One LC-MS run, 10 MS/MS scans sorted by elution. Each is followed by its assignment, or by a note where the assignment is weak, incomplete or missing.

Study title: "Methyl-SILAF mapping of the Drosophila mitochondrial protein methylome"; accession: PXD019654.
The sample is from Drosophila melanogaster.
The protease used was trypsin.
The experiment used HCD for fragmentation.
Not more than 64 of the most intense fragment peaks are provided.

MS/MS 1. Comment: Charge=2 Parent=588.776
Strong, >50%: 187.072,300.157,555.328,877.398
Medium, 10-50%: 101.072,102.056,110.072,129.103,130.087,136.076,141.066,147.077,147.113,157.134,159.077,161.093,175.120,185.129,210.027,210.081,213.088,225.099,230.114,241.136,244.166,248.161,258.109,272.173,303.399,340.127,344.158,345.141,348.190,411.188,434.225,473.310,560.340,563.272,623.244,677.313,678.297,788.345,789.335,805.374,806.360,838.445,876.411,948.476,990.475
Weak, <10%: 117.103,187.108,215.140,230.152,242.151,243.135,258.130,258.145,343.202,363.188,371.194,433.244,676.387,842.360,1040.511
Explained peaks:
* 147.113 = y(1) +K
* 248.161 = y(2) +T
* 363.188 = y(3) +N(deam)
* 434.225 = y(4) +A
* 563.272 = y(5) +E
* 678.297 = y(6) +D
* 806.360 = y(7) +Q
* 877.398 = y(8) +A
* 990.475 = y(9) +L
* 187.072 = b(2) +GE
* 300.157 = b(3) +L
* 371.194 = b(4) +A
* 129.103 = y(1)-H2O
* 130.087 = y(1)-NH3
* 230.152 = y(2)-H2O
* 788.345 = y(7)-H2O
* 789.335 = y(7)-NH3
* 159.077 = a(2)
* 343.202 = a(4)
* 101.072 = imm. Q
* 102.056 = imm. E
Call: GELAQDEAN(deam)TK
Confidence in the match: near certain
Runners-up: none found
Formula: C47H77N13O22 | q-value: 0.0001 | Measured neutral mass: 1175.537 Da

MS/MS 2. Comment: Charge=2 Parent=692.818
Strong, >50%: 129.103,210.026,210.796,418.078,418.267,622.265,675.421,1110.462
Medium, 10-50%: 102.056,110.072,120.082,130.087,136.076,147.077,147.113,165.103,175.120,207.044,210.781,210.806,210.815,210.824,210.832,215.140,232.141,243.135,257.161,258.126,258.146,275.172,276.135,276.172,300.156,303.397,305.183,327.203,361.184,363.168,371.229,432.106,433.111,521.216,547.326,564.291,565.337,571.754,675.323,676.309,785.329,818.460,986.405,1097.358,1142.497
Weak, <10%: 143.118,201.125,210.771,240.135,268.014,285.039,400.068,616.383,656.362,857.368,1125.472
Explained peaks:
* 147.113 = y(1) +K
* 275.172 = y(2) +Q
* 857.368 = y(7)
* 986.405 = y(8) +E
* 1142.497 = y(10) +GV
* 571.754 = y(10) 2+
* 243.135 = b(2) +LE
* 300.156 = b(3) +G
* 1110.462 = b(10)
* 129.103 = y(1)-H2O
* 130.087 = y(1)-NH3
* 257.161 = y(2)-H2O
* 258.146 = y(2)-NH3
* 1125.472 = y(10)-NH3
* 215.140 = a(2)
* 102.056 = imm. E
Call: LEGVETTNEDQK with a sodium ion in place of a proton (+21.982 Da) (unlocalised)
Confidence in the match: very likely
Runners-up: none found
Measured neutral mass: 1383.621 Da

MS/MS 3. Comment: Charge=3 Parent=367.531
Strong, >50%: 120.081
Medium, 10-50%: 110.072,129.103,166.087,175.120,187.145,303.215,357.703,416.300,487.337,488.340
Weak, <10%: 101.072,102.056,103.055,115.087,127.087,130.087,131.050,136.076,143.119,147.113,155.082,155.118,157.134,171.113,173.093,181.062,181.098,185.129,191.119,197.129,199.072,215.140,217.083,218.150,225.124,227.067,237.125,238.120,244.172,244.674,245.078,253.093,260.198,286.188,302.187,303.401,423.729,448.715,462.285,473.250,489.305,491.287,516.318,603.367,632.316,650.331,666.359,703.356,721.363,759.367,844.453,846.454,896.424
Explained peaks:
* 166.087 = y(1) +F
* 237.125 = y(2) +A
* 215.140 = b(2) +TL
* 666.359 = b(6)
* 197.129 = b(2)-H2O
* 462.285 = b(4)-H2O
* 846.454 = b(8)-H2O
* 423.729 = b(8)-H2O 2+
* 187.145 = a(2)
* 127.087 = int. GP-CO
* 155.082 = int. GP
* 173.093 = int. TA
* 102.056 = imm. E
* 110.072 = imm. H
* 120.081 = imm. F
Call: TLKHEGPTAF
Confidence in the match: toss-up
Runners-up: none found
Measured neutral mass: 1099.571 Da

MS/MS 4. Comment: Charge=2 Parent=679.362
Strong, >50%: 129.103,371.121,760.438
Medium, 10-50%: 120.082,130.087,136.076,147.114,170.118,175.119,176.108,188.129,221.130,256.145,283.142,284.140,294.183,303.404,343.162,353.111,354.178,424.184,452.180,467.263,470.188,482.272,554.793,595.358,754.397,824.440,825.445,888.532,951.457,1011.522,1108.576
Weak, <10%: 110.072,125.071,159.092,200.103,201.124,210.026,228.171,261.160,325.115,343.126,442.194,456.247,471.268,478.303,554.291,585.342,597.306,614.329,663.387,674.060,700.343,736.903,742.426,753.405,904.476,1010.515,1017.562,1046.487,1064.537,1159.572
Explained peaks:
* 147.114 = y(1) +K
* 294.183 = y(2) +F
* 478.303 = y(4) +AL
* 663.387 = y(6) +GQ
* 760.438 = y(7) +P
* 888.532 = y(8) +K
* 371.121 = b(4)
* 470.188 = b(5) +V
* 951.457 = b(10)
* 1064.537 = b(11) +L
* 129.103 = y(1)-H2O
* 130.087 = y(1)-NH3
* 353.111 = b(4)-H2O
* 452.180 = b(5)-H2O
* 597.306 = b(12)-H2O 2+
* 343.126 = a(4)
* 442.194 = a(5)
* 283.142 = int. PGQ
* 354.178 = int. PGQA
* 467.263 = int. PGQAL
* 614.329 = int. PGQALF
* 120.082 = imm. F
Call: D(-h2o)GDTVKPGQALFK
Confidence in the match: long shot
Runners-up: DGD(-h2o)TVKPGQALFK - long shot; DGDT(-h2o)VKPGQALFK - long shot
The doubt is over which residue is modified.
Measured neutral mass: 1356.709 Da

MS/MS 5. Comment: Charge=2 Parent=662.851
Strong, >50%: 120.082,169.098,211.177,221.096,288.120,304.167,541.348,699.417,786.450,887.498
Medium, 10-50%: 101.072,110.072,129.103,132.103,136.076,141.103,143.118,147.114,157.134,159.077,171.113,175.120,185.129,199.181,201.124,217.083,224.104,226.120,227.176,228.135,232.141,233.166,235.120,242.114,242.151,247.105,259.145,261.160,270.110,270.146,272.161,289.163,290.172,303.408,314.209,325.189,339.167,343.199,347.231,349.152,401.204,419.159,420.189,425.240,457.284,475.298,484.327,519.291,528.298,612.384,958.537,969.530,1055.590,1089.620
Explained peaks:
* 175.120 = y(1) +R
* 484.327 = y(4) +PVL
* 541.348 = y(5) +G
* 612.384 = y(6) +A
* 699.417 = y(7) +S
* 786.450 = y(8) +S
* 887.498 = y(9) +T
* 958.537 = y(10) +A
* 1055.590 = y(11) +P
* 528.298 = y(11) 2+
* 270.110 = b(3) +AN(-nh3)T
* 519.291 = y(11)-H2O 2+
* 349.152 = b(4)-H2O
* 420.189 = b(5)-H2O
* 242.114 = a(3)
* 226.120 = int. AGP
* 270.146 = int. TPA
* 325.189 = int. AGPV
Call: AN(-nh3)TPATSSAGPVLR
Confidence in the match: likely
Runners-up: none found
Measured neutral mass: 1323.687 Da

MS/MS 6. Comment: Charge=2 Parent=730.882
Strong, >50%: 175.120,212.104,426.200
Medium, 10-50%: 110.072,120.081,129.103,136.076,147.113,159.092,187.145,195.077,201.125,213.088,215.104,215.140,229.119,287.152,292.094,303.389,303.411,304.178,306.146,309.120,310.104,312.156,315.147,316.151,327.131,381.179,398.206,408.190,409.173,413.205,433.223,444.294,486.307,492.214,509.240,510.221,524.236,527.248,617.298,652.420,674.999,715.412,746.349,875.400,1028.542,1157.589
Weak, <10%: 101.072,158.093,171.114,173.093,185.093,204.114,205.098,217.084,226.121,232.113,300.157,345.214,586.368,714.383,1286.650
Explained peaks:
* 175.120 = y(1) +R
* 586.368 = y(5)
* 715.412 = y(6) +E
* 1028.542 = y(9) +PTN(deam)
* 1157.589 = y(10) +E
* 304.178 = b(2) +FR
* 433.223 = b(3) +E
* 746.349 = b(6) +PTN(deam)
* 875.400 = b(7) +E
* 1286.650 = b(11)
* 158.093 = y(1)-NH3
* 287.152 = b(2)-NH3
* 120.081 = imm. F
Call: FREPTN(deam)EINALR
Confidence in the match: likely
Runners-up: none found
Measured neutral mass: 1459.749 Da

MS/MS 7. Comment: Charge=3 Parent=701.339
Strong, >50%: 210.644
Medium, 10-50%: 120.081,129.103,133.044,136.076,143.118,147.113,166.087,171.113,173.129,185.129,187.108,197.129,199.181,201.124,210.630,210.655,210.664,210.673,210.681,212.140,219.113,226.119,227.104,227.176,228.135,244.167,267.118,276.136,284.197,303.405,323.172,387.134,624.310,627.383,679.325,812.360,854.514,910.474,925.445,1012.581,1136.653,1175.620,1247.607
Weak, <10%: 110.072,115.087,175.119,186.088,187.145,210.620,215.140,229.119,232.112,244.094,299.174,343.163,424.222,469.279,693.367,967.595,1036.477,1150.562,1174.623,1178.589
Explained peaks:
* 147.113 = y(1) +K
* 424.222 = y(3) +NY
* 812.360 = y(6) +DW(ox)A
* 925.445 = y(7) +I
* 1150.562 = y(9) +PQ
* 1247.607 = y(10) +P
* 624.310 = y(10) 2+
* 171.113 = b(2) +AV
* 284.197 = b(3) +L
* 469.279 = b(5) +AN
* 129.103 = y(1)-H2O
* 1036.477 = y(8)-NH3
* 143.118 = a(2)
* 299.174 = int. LAN
* 323.172 = int. PPQ
* 387.134 = int. PEC(cam)
* 133.044 = imm. C(cam)
* 136.076 = imm. Y
Call: AVLANPEC(cam)PPQIDW(ox)ANYK
Confidence in the match: likely
Runners-up: none found
Measured neutral mass: 2100.995 Da

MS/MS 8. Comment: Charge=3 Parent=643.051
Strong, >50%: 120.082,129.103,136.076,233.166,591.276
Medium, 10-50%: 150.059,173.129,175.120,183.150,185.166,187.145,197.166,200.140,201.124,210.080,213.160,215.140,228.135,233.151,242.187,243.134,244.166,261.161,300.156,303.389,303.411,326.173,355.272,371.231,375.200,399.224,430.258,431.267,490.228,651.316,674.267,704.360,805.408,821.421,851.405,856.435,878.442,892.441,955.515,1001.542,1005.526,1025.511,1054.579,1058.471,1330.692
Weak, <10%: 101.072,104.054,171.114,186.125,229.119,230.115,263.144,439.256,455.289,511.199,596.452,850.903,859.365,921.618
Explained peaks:
* 175.120 = y(1) +R
* 375.200 = y(3) +AE
* 490.228 = y(4) +D
* 591.276 = y(5) +T
* 704.360 = y(6) +L
* 805.408 = y(7) +T
* 892.441 = y(8) +S
* 1005.526 = y(9) +L
* 1330.692 = y(12) +PLD
* 242.187 = b(2) +KI
* 355.272 = b(3) +I
* 596.452 = b(5) +KL
* 921.618 = b(8) +PLD
* 326.173 = int. PLD
* 439.256 = int. LPLD
Call: KIIKLPLDLSTLTDAER as its M+1 isotope
Confidence in the match: near certain
Runners-up: none found
Formula: C86H152N22O27 | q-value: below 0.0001 | Measured neutral mass: 1926.131 Da (M+1 peak)

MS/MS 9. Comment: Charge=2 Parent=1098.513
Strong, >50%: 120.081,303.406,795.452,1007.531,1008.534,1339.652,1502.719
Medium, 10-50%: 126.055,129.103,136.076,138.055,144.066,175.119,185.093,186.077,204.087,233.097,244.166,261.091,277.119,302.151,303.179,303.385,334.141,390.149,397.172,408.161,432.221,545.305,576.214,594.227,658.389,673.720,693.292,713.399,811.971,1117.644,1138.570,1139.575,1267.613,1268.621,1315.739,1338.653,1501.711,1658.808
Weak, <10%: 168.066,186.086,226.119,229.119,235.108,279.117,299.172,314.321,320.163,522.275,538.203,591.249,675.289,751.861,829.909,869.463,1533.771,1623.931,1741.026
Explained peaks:
* 175.119 = y(1) +R
* 303.179 = y(2) +Q
* 432.221 = y(3) +E
* 545.305 = y(4) +I
* 658.389 = y(5) +L
* 795.452 = y(6) +H
* 1007.531 = y(8) +PD
* 1138.570 = y(9) +M
* 1267.613 = y(10) +E
* 1338.653 = y(11) +A
* 1501.711 = y(12) +Y
* 261.091 = b(2) +EM
* 408.161 = b(3) +F
* 594.227 = b(5) +EG
* 693.292 = b(6) +V
* 390.149 = b(3)-H2O
* 576.214 = b(5)-H2O
* 675.289 = b(6)-H2O
* 233.097 = a(2)
* 320.163 = int. GVY
* 334.141 = int. FEG
* 120.081 = imm. F
* 136.076 = imm. Y
* 1008.534 = y(8) iso1
* 1139.575 = y(9) iso1
* 1268.621 = y(10) iso1
* 1339.652 = y(11) iso1
* 1502.719 = y(12) iso1
Call: EMFEGVYAEMPDHLIEQR as its M+2 isotope
Confidence in the match: near certain
Runners-up: none found
Formula: C96H144N24O31S2 | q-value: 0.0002 | Measured neutral mass: 2195.011 Da (M+2 peak)

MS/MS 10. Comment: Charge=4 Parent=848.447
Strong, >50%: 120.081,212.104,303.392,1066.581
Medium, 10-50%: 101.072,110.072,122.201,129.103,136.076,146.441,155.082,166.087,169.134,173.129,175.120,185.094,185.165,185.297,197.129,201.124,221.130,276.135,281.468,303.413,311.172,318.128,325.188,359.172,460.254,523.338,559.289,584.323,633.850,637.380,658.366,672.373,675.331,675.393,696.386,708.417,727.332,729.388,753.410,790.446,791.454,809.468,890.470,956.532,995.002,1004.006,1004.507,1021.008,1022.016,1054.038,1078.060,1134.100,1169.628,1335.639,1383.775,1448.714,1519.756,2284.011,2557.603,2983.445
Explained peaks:
* 696.386 = y(6)
* 753.410 = y(7) +G
* 890.470 = y(8) +H
* 1335.639 = y(12)
* 1448.714 = y(13) +I
* 1519.756 = y(14) +A
* 1004.507 = y(18) 2+
* 1054.038 = y(19) 2+ +V
* 523.338 = b(5)
* 637.380 = b(6) +N
* 708.417 = b(7) +A
* 809.468 = b(8) +T
* 956.532 = b(9) +F
* 1383.775 = b(13)
* 129.103 = y(1)-H2O
* 791.454 = b(8)-H2O
* 1066.581 = b(10)-H2O
* 584.323 = b(11)-H2O 2+
* 633.850 = b(12)-H2O 2+
* 155.082 = int. GP
* 169.134 = int. PV-CO
* 173.129 = int. TV-CO
* 197.129 = int. PV
* 201.124 = int. TV
* 276.135 = int. FQ
* 311.172 = int. PVN
* 101.072 = imm. Q
* 110.072 = imm. H
* 120.081 = imm. F
* 136.076 = imm. Y
Call: GRIPVNATFQTVVPN(deam)IYAIGDC(cam)IHGPMLAHK
Confidence in the match: very likely
Runners-up: GRIPVNATFQTVVPNIYAIGDC(cam)IHGPMLAHK as its M+1 isotope - long shot
The 1 Da shift has two readings: isotope or deamidation.
Formula: C152H240N42O42S2 | Measured neutral mass: 3389.759 Da